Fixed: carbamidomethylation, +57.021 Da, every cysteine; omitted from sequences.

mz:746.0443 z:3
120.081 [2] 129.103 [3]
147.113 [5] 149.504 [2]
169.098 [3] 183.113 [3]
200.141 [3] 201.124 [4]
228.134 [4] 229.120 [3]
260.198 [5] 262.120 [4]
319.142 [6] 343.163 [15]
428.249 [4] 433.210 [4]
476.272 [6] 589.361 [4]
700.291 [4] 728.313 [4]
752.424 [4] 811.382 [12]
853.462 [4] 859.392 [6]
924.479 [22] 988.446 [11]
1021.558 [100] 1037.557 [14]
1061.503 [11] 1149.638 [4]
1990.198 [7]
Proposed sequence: LQGGECTLEVQPATYISEIK (confidence 99%)
Mods: only the fixed ones; Calculated monoisotopic mass: 2235.1093 Da; Precursor mass error: +0.8 ppm; Bond coverage: 10 of 19; From protein: Ubiquitin-like protein 4A (LOC113502275, A0A7E5WFU9); Protein positions: 8-27; Species: Trichoplusia ni; Measured neutral mass: 2235.111 Da; Residues whose order the peaks leave open: L1-L8, P12-A13, S17-E18
Marked peaks:
120.081 [2](unknown) 129.103 [3](y_1-H2O)
147.113 [5](y_1) 149.504 [2](unknown)
169.098 [3](int PA) 183.113 [3](int IS-H2O)
200.141 [3](int VQ-CO) 201.124 [4](int IS)
228.134 [4](int VQ) 229.120 [3](int EV)
260.198 [5](y_2) 262.120 [4](unknown)
319.142 [6](unknown) 343.163 [15](unknown)
428.249 [4](unknown) 433.210 [4](int PATY)
476.272 [6](y_4) 589.361 [4](y_5)
700.291 [4](unknown) 728.313 [4](b_7-H2O)
752.424 [4](y_6) 811.382 [12](unknown)
853.462 [4](y_7) 859.392 [6](b_8)
924.479 [22](unknown) 988.446 [11](b_9)
1021.558 [100](y_9) 1037.557 [14](unknown)
1061.503 [11](unknown) 1149.638 [4](y_10)
1990.198 [7](unknown)

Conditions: Organisms in this study: Spodoptera frugiperda and Trichoplusia ni. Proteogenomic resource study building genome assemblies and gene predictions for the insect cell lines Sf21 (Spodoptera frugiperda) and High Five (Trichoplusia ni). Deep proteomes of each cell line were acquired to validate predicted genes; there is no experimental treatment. Experimental condition: strain: High Five; material: cells; extract: tryptic peptides, high pH reversed-phase prefractionated; method: MaxQuant Andromeda peak list, HCD FTMS. Protein digestion was performed with trypsin. Note that fragments of known charge are reported as if singly charged.